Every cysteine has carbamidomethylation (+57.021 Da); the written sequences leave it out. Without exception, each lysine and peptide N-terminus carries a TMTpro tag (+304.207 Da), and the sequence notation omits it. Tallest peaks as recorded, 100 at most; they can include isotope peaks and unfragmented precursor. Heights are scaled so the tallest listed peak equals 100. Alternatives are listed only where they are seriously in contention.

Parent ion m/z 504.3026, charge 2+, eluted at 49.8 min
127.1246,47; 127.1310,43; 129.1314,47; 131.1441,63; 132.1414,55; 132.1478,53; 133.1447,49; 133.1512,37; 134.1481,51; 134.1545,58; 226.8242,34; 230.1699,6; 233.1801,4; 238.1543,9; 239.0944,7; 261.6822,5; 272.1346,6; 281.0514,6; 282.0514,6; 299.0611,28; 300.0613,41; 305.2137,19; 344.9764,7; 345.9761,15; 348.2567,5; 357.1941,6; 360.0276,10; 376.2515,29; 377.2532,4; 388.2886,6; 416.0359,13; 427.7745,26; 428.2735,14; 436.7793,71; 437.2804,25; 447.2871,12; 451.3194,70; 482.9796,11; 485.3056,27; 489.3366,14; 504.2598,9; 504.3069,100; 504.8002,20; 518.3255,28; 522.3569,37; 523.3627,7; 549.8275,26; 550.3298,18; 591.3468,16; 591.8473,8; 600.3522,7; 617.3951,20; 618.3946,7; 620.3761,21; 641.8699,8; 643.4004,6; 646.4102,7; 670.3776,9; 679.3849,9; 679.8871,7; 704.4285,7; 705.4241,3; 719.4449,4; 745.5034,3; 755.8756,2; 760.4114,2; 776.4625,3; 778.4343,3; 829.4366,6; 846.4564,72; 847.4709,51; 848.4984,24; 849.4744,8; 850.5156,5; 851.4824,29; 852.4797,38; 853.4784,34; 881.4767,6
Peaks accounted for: 376.2515 is b1 +A; 489.3366 is b2 +L; 620.3761 is b3 +M; 719.4449 is b4 +V; 776.4625 is b5 +G; 272.1346 is y3-17; 348.2567 is a1; 504.3069 is precursor^2; 305.2137 is cleaved tag; 127.1246 is reporter ion; 127.1310 is reporter ion; 129.1314 is reporter ion; 131.1441 is reporter ion; 132.1414 is reporter ion; 132.1478 is reporter ion; 133.1447 is reporter ion; 133.1512 is reporter ion; 134.1481 is reporter ion; 134.1545 is reporter ion; 377.2532 is b1 iso1
Hits:
1. ALMVGGR (confidence 0.90)
Modified residues: only the fixed ones
Molecular formula: C37[13C]7H79N11[15N]2O11S
Bond coverage: 5 of 6
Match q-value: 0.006
From protein: Helicase (hrpB, Q6MIP3)
Position in protein: 555-561
Organism: Bdellovibrio bacteriovorus
Order taken from the database: G6-R7

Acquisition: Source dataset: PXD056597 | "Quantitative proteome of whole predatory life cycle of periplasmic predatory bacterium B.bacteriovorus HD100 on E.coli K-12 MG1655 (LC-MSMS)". The analysed material came from Bdellovibrio bacteriovorus HD100. The study measures the proteome of the predatory bacterium Bdellovibrio bacteriovorus HD100 across its whole predatory life cycle on Escherichia coli K-12 MG1655 prey, sampling from 15 min to 7 h after mixing, plus attack-phase predator and prey-only controls. Each biological replicate (five in total) was TMTpro 18-plex labelled with a pooled reference, then fractionated at high pH before LC-MS/MS. Experimental condition: strain: HD100 and K-12 MG1655; material: cell pellet; genotype: wild type; medium: Ca/HEPES buffer. The enzyme used for digestion was trypsin. Data were collected on Orbitrap Fusion Lumos.